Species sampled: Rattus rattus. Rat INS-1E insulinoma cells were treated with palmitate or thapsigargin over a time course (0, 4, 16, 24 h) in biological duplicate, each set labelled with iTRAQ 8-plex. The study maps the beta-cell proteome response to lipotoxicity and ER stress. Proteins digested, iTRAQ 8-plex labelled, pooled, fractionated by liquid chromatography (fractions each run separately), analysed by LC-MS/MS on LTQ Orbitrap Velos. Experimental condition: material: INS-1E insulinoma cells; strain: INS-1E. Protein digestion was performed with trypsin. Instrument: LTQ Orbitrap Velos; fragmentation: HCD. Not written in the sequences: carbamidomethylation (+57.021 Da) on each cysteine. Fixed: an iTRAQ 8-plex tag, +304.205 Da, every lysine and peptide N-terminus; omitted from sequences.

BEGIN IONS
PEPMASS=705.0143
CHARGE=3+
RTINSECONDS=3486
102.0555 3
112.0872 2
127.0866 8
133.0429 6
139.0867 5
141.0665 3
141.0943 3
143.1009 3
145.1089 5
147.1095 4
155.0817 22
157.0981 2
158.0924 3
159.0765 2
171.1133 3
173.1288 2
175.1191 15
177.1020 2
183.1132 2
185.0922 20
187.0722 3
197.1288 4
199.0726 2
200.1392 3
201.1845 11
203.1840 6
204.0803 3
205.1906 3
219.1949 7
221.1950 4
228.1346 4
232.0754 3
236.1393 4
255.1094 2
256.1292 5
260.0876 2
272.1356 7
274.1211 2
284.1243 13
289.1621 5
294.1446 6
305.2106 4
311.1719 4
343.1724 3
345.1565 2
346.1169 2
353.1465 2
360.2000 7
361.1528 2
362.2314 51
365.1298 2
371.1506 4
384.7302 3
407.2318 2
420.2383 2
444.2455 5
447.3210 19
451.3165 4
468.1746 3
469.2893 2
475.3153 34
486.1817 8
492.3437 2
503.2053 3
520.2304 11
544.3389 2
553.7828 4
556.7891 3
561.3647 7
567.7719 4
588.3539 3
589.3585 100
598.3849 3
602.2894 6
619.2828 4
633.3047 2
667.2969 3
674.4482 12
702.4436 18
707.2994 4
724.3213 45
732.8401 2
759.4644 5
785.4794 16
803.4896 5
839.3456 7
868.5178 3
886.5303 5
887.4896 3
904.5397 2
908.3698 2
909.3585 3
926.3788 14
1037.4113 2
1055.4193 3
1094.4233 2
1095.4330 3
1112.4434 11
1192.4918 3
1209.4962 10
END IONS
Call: GLNLTTPGESDGFCANR 99%
Monoisotopic mass: 2112.0213 Da; Error: -0.1 ppm; Intensity explained: 74%; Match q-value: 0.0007; Precursor neutral mass: 2112.021 Da; Order not shown by the fragments: none
Matched peaks: 102.0555 immonium E; 112.0872 immonium R-NH3; 127.0866 internal PG-CO; 133.0429 immonium C(cam); 155.0817 internal PG; 158.0924 y(1)-NH3; 159.0765 internal GE-CO; 175.1191 y(1); 187.0722 internal GE; 200.1392 internal LN-CO; 204.0803 internal CA-CO; 228.1346 internal LN; 232.0754 internal CA; 256.1292 internal TPG; 260.0876 internal SDG; 272.1356 y(2)-NH3; 284.1243 internal PGE; 289.1621 y(2); 305.2106 intact tag; 343.1724 y(3)-NH3; 346.1169 internal CAN; 360.2000 y(3); 362.2314 b(1); 365.1298 internal GFC; 371.1506 internal PGES; 447.3210 a(2); 475.3153 b(2); 486.1817 internal PGESD; 503.2053 y(4)-NH3; 520.2304 y(4); 561.3647 a(3); 589.3585 b(3); 667.2969 y(5); 674.4482 a(4); 702.4436 b(4); 707.2994 y(6)-NH3; 724.3213 y(6); 785.4794 b(5)-H2O; 803.4896 b(5); 839.3456 y(7); 886.5303 b(6)-H2O; 904.5397 b(6); 908.3698 y(8)-H2O; 909.3585 y(8)-NH3; 926.3788 y(8); 1037.4113 y(9)-H2O; 1055.4193 y(9); 1094.4233 y(10)-H2O; 1095.4330 y(10)-H2O isotope; 1112.4434 y(10); 1209.4962 y(11)